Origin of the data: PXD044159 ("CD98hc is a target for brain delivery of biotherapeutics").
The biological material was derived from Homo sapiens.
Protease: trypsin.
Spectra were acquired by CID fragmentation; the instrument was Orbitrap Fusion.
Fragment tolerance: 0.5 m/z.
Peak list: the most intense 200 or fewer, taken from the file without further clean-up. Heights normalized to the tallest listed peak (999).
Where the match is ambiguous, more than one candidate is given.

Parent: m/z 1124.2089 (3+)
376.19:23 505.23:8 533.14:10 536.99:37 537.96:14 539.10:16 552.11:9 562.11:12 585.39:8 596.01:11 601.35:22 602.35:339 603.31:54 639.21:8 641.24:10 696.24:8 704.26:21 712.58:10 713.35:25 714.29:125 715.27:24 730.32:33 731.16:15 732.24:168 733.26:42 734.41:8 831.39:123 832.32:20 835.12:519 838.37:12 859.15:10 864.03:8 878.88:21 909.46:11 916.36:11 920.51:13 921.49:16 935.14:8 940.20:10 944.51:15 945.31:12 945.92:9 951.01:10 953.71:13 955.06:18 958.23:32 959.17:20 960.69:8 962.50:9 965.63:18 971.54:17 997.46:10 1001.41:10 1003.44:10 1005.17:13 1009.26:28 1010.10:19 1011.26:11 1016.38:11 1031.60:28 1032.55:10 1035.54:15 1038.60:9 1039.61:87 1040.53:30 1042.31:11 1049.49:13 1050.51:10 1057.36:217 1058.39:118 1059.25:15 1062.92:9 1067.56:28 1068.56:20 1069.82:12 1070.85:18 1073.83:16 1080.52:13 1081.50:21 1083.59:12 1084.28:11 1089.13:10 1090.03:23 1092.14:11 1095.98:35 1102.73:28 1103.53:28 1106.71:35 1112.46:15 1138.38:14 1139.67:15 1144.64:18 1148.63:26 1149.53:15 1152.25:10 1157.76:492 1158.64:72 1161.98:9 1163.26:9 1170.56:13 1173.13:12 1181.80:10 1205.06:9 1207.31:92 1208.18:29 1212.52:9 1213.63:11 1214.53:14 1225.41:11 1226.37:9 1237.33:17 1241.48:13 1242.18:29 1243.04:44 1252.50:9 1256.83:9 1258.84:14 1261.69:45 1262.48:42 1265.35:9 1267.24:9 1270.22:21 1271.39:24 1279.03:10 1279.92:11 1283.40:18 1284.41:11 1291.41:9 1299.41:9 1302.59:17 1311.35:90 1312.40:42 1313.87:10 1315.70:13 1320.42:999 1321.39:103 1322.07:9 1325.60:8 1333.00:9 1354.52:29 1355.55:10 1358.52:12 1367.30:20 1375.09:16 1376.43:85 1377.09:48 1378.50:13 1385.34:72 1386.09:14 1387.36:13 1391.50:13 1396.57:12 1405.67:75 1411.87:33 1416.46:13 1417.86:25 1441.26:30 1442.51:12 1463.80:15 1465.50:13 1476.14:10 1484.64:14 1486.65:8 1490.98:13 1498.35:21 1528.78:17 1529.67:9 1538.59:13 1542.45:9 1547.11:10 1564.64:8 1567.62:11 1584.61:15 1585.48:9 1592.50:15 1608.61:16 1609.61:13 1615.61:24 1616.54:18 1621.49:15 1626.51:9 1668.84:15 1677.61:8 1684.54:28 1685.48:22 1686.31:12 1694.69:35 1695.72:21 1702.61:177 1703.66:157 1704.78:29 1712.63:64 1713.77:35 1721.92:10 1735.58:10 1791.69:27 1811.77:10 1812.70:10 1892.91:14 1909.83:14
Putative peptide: SC(cam)DGAAGLPEVPAESSSSPPGSEVASLTQPEK(tmt) (confident)
Modifications: carbamidomethylation on C2 and a TMT 6/10/11-plex tag on K32 | Formula: C138[13C]4H229N36[15N]O55S | Matched intensity: 61% | Bonds covered: 13 of 31 | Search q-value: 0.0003 | Residues whose order the peaks leave open: S1-A6, G7-L8, P9-E10, P12-E14, P19-E23, V24-A25, S26-L27, P30-E31
Annotated peaks: y24++ = 1320.42, y14++ = 835.12, y21++ = 1157.76, y3+ = 602.35, b11+ = 1057.36, b18+ = 1702.61, b8+ = 732.24, b18+ M+1 = 1703.66, b8-H2O+ = 714.29, y5+ = 831.39, b11+ M+1 = 1058.39, y22++ = 1207.31, y24-H2O++ = 1311.35, y25++ or b29-H2O++ = 1376.43, y26++ = 1405.67, y3+ M+1 = 603.31, b27-H2O++ = 1261.69, b8+ M+1 = 733.26, y4+ = 730.32, b10+ = 958.23, b14+ = 1354.52, y7+ = 1031.60, y21-H2O++ = 1148.63, y4-NH3+ = 713.35, b8-H2O+ M+1 = 715.27, b17+ = 1615.61, y1+ = 376.19, y9++ = 601.35, a8+ = 704.26, b31++ = 1498.35, b10+ M+1 = 959.17, y5+ M+1 = 832.32, b17+ M+1 = 1616.54, y4+ M+1 = 731.16, b14+ M+1 = 1355.55, y7+ M+1 = 1032.55